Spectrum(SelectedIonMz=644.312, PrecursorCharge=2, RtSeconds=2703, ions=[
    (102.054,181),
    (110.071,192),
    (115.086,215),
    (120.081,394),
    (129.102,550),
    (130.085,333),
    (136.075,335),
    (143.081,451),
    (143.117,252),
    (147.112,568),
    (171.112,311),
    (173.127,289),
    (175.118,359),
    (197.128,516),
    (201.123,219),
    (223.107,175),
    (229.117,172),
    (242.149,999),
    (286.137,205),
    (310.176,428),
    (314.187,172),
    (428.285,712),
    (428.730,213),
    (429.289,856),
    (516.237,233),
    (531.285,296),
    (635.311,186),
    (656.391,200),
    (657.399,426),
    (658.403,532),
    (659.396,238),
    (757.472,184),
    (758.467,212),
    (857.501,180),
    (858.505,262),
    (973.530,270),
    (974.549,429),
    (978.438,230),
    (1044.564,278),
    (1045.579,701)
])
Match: (-17.03)-QTGHTLLEDYK
Certainty: low, 55%
Alternative assignments: TSRC(+71.04)SSWVYK (very low, 15%)
Interpreted peaks (first sequence): 147.112 = y1; 129.102 = y1-H2O; 310.176 = y2; 136.075 = Imm-Y; 130.085 = y1-NH3; 978.438 = b9; 110.071 = Imm-H; 635.311 = p-H2O^2; 102.054 = Imm-E

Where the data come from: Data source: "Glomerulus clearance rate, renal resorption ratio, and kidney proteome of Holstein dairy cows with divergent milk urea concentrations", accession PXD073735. The sample is from Bos taurus. Conditions of this sample: strain: German Holstein; material: kidney cortex and medulla; medium: total mixed ration, 15% crude protein. For digestion, trypsin was used. The mass spectrometer used for acquisition was Q Exactive HF.